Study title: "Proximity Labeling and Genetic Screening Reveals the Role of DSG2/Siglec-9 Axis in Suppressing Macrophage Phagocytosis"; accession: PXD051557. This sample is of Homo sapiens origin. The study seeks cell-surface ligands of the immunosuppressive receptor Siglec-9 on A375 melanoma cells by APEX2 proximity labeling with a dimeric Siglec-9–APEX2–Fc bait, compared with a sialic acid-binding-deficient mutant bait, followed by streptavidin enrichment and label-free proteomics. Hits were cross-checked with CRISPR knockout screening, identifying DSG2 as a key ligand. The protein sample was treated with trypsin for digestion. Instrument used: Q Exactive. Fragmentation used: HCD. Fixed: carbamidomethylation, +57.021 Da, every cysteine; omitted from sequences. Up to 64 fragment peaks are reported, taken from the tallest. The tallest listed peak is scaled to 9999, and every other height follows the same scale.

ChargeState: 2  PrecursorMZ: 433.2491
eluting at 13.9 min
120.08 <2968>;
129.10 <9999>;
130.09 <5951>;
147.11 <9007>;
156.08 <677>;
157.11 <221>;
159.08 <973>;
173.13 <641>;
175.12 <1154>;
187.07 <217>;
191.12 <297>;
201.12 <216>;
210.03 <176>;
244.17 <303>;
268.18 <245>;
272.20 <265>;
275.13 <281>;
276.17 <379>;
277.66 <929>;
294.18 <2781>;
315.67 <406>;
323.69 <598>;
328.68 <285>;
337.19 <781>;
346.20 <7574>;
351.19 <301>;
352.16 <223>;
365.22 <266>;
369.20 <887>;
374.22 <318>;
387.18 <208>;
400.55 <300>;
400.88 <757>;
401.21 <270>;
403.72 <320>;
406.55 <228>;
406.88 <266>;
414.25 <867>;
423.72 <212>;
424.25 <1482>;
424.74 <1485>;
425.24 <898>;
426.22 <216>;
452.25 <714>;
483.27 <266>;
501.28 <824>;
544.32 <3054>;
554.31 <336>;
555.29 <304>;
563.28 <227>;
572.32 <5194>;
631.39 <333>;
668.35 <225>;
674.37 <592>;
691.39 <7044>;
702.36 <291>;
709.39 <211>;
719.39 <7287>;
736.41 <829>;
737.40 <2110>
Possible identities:
- RKESAFK (confidence 99%)
Chemical formula: C38H64N12O11; Intensity explained: 71%; Bond coverage: 5 of 6; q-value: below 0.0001; Organism: Homo sapiens; Order not shown by the fragments: K2-E3
Interpreted peaks: [(120.08, "immonium F"), (129.10, "y1-H2O"), (130.09, "y1-NH3"), (147.11, "y1"), (159.08, "int(SA)"), (268.18, "b2-NH3"), (276.17, "y2-H2O"), (277.66, "b5-H2O++"), (294.18, "y2"), (351.19, "b6-H2O++"), (365.22, "y3"), (414.25, "b3"), (424.25, "prec-H2O++"), (452.25, "y4"), (483.27, "b4-H2O"), (501.28, "b4"), (544.32, "a5"), (554.31, "b5-H2O"), (555.29, "b5-NH3"), (563.28, "y5-H2O"), (572.32, "b5"), (691.39, "a6"), (702.36, "b6-NH3"), (709.39, "y6"), (719.39, "b6")]